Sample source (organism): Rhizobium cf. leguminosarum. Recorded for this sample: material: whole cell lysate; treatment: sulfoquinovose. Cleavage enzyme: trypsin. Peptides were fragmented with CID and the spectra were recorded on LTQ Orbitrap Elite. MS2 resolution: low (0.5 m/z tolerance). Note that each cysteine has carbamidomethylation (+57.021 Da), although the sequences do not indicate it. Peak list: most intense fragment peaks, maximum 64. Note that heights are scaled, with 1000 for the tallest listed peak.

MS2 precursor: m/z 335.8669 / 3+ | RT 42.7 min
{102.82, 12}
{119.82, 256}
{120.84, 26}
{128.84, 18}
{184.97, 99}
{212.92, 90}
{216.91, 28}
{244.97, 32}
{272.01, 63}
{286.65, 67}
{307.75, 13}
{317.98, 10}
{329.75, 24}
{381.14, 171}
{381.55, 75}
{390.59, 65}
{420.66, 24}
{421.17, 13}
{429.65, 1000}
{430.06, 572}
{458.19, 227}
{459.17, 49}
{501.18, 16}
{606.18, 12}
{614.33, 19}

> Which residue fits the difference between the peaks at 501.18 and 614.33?
The residue mass of leucine or isoleucine (L/I) is 113.08, which matches the gap of 113.15.

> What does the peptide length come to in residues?
It contains 8 residues.

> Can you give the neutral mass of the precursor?
With 1.00728 as the proton mass, (m/z − 1.00728) × 3 = 1004.579 Da.

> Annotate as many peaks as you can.
y2 +PR (272.01); y4 +TK (501.18); y5 +L (614.33); y6 2+ +F (381.14); y7 2+ +P (429.65); b2 +FP (244.97); b5 +FLT (606.18); y7-H2O 2+ (420.66); parent-H2O 3+ (329.75); imm. F (119.82)

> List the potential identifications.
FPFLTKPR
ID confidence: secure

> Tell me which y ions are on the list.
y2, y4, y5, y6 and y7.